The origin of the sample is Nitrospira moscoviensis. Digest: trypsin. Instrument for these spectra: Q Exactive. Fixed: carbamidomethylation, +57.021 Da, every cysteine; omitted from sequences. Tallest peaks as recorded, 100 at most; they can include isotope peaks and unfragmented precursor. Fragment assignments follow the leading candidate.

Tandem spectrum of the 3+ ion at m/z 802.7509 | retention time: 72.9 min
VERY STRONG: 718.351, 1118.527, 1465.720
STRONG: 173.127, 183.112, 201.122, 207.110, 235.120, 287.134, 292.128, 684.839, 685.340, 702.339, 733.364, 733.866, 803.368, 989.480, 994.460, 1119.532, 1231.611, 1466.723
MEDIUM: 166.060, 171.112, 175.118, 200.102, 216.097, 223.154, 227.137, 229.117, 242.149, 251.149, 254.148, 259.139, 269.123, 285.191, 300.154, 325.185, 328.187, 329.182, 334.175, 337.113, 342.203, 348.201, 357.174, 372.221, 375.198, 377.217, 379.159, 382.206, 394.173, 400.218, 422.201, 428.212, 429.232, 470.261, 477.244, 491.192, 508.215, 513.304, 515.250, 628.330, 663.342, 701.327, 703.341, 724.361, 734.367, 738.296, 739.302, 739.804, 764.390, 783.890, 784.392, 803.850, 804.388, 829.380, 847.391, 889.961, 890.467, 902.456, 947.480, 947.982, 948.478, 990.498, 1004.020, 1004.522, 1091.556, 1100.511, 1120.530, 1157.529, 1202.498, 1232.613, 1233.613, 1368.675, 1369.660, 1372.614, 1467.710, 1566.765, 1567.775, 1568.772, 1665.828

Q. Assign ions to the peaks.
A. 173.13 [a2] | 175.12 [y1] | 183.11 [b2-H2O] | 200.10 [internal-AGA] | 201.12 [b2] | 216.10 [internal-SAG] | 223.15 [internal-HI-CO] | 229.12 [internal-ID] | 242.15 [internal-GAI] | 251.15 [internal-HI] | 254.15 [b3-H2O] | 287.13 [y2-NH3] | 300.15 [internal-AID] | 328.19 [internal-DIV] | 329.18 [b4] | 342.20 [internal-IDI] | 348.20 [internal-PHI] | 357.17 [internal-GAID] | 372.22 [a5] | 375.20 [y3] | 382.21 [b5-H2O] | 400.22 [b5] | 429.23 [internal-DIVT] | 477.24 [internal-PHIE] | 513.30 [b6] | 628.33 [b7] | 663.34 [internal-PHIESV] | 684.84 [y12++] | 685.34 [y12++ iso1] | 702.34 [y6] | 703.34 [y6 iso1] | 724.36 [y13-H2O++] | 733.36 [y13++] | 733.87 [y13++ iso1] | 734.37 [y13++ iso2] | 783.89 [y14++] | 784.39 [y14++ iso1] | 889.96 [y16++] | 890.47 [y16++ iso1] | 902.46 [y8] | 947.48 [y17++] | 947.98 [y17++ iso1] | 948.48 [y17++ iso2] | 989.48 [y9] | 1004.02 [y18++] | 1004.52 [y18++ iso1] | 1100.51 [y10-H2O] | 1118.53 [y10] | 1119.53 [y10 iso1] | 1120.53 [y10 iso2] | 1231.61 [y11] | 1232.61 [y11 iso1] | 1233.61 [y11 iso2] | 1368.68 [y12] | 1465.72 [y13] | 1466.72 [y13 iso1] | 1566.77 [y14] | 1567.78 [y14 iso1] | 1568.77 [y14 iso2] | 1665.83 [y15]

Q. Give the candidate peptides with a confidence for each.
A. LSAGAIDIVTPHIESVTPTEAER
ID confidence: 99%